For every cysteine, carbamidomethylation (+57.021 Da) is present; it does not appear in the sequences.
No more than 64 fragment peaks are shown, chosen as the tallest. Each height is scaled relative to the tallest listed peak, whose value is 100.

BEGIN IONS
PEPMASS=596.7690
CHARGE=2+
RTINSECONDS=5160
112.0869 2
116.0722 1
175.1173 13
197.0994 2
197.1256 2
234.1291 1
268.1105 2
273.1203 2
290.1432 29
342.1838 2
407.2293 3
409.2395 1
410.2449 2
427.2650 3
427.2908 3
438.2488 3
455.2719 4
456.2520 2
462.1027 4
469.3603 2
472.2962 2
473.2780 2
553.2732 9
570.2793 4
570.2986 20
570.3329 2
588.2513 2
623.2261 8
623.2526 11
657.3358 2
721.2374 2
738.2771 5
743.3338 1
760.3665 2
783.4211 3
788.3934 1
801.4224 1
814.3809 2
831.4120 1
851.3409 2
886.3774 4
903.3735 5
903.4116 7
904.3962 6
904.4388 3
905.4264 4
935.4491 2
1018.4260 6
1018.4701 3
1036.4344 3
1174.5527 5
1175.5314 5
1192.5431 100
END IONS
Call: RGQIN[Deamidated]SMDDR
Estimated confidence: 99%
Mods: deamidation on N5
Elemental formula: C45H77N17O19S
Precursor error: -5.7 ppm
Explained intensity: 72%
Source protein: Elongation factor G (fusA, P56002)
Observed mass: 1191.523 Da
Fragment ions: 112.0869: imm R-NH3, 175.1173: y1, 197.0994: b2-NH3, 273.1203: y2-NH3, 290.1432: y2, 342.1838: b3, 438.2488: b4-NH3, 455.2719: b4, 553.2732: b5-NH3, 570.2986: b5, 588.2513: precursor-NH3 2+, 623.2526: y5, 657.3358: b6, 721.2374: y6-NH3, 738.2771: y6, 851.3409: y7, 886.3774: b8-NH3, 903.4116: b8, 1018.4260: b9, 1036.4344: y9, 1192.5431: precursor

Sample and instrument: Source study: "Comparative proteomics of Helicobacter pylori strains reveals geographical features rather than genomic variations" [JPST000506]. Conditions of this sample: organism: Helicobacter pylori. Peptides were generated by digestion with trypsin.